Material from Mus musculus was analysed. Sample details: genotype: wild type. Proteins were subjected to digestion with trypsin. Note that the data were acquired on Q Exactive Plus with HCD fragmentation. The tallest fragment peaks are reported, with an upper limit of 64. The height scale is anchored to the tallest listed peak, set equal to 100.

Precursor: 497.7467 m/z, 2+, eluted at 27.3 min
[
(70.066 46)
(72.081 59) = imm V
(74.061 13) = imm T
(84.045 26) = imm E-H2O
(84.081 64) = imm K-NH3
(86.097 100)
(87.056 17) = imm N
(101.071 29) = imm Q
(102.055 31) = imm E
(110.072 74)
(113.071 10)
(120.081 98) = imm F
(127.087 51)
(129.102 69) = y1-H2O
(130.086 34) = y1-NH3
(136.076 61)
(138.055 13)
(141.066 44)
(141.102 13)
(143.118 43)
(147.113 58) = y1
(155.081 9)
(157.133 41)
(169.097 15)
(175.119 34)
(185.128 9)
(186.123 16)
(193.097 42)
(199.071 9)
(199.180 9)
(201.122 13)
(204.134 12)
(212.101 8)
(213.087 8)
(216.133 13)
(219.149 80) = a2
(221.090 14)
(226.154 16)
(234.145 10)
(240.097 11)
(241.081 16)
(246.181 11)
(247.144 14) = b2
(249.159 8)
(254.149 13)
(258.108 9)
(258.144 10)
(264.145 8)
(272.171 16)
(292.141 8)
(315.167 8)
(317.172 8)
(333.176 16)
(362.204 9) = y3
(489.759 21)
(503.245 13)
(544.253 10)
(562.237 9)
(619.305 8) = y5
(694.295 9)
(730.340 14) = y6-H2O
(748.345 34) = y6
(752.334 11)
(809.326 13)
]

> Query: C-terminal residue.
Lysine (K).

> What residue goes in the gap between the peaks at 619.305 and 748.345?
The gap is 129.040, which matches glutamate (E), residue mass 129.043.

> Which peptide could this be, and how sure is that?
- FVEEQNTK, confident

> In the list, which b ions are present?
b2.

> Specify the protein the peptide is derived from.
Synapse-associated protein 1 (Syap1, Q9D5V6), residues 125 to 132.

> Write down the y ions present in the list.
y1, y3, y5 and y6.